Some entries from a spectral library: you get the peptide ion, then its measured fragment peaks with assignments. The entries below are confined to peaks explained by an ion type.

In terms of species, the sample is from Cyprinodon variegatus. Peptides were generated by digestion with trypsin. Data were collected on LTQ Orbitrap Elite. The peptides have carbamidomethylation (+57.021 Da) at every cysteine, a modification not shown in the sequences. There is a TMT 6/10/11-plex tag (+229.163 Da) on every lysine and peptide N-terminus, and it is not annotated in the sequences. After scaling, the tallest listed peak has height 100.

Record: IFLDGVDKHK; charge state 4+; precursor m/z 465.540
110.071 [28.5] "imm(H)"
120.081 [32.6] "imm(F)"
230.170 [100.0] "whole tag"
257.171 [11.3] "y2++"
315.259 [27.1] "a1"
343.254 [75.4] "b1"
376.276 [43.1] "y1"
462.328 [7.1] "a2"
473.292 [6.7] "internal DK"
490.323 [87.0] "b2"
513.333 [18.9] "y2"
603.406 [12.1] "b3"
718.431 [27.1] "b4"
775.455 [14.9] "b5"
870.591 [39.6] "y3"
971.532 [5.1] "b7-H2O"
985.620 [44.6] "y4"
989.543 [5.3] "b7"
1141.711 [28.0] "y6"
1256.732 [24.8] "y7"
Reliability: confident

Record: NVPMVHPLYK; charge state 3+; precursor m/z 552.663
110.071 [100.0] "imm(H)"
136.076 [3.8] "imm(Y)"
183.149 [25.0] "internal PL-CO"
211.144 [8.9] "internal PL"
229.101 [4.5] "internal PM"
230.170 [68.2] "whole tag"
235.119 [5.5] "internal HP"
316.219 [3.2] "a1"
344.213 [45.2] "b1"
376.276 [36.2] "y1"
415.286 [34.4] "a2"
443.281 [92.7] "b2"
539.339 [61.3] "y2"
643.380 [28.8] "a4"
652.423 [38.3] "y3"
671.374 [85.7] "b4"
742.448 [23.3] "a5"
749.475 [53.7] "y4"
770.443 [31.6] "b5"
Reliability: confident